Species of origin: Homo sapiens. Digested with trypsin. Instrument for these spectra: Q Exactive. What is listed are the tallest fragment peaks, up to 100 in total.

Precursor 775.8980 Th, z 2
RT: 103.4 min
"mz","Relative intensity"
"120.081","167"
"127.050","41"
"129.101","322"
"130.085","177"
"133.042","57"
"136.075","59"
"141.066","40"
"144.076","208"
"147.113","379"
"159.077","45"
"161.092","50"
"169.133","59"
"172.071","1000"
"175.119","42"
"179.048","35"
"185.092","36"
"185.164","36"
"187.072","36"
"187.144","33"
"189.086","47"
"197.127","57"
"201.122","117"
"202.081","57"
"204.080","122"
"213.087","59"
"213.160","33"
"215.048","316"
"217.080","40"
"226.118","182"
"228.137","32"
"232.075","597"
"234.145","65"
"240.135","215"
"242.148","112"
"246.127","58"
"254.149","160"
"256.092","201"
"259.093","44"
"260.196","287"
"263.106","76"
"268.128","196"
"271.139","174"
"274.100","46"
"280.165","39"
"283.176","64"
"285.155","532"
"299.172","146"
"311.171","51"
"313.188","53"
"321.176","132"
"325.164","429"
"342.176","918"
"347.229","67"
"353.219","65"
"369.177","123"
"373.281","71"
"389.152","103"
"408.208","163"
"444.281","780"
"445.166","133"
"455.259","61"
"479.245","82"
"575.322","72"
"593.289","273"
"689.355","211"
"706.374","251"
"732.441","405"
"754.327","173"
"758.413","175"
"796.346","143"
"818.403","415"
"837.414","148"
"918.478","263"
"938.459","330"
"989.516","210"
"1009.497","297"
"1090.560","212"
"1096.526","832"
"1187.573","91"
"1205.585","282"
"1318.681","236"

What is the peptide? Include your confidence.
[Carbamyl]-QLGISATMLNASSSK
ID confidence: 90%

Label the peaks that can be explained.
147.11 y1, 234.15 y2, 321.18 y3, 408.21 y4, 479.25 y5, 593.29 y6, 706.37 y7, 837.41 y8, 938.46 y9, 1009.50 y10, 1096.53 y11, 172.07 b1, 285.16 b2, 342.18 b3, 455.26 b4, 129.10 y1-H2O, 130.09 y1-NH3, 268.13 b2-NH3, 144.08 a1, 141.07 int SA-H2O, 159.08 int SA, 201.12 int IS, 299.17 int LNA

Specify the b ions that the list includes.
b1, b2, b3 and b4.

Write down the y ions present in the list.
y1, y2, y3, y4, y5, y6, y7, y8, y9, y10 and y11.

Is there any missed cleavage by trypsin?
Missed sites: 0.

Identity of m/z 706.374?
That's y7 at m/z 706.374, in other words the last 7 residues (LNASSSK), charge 1+.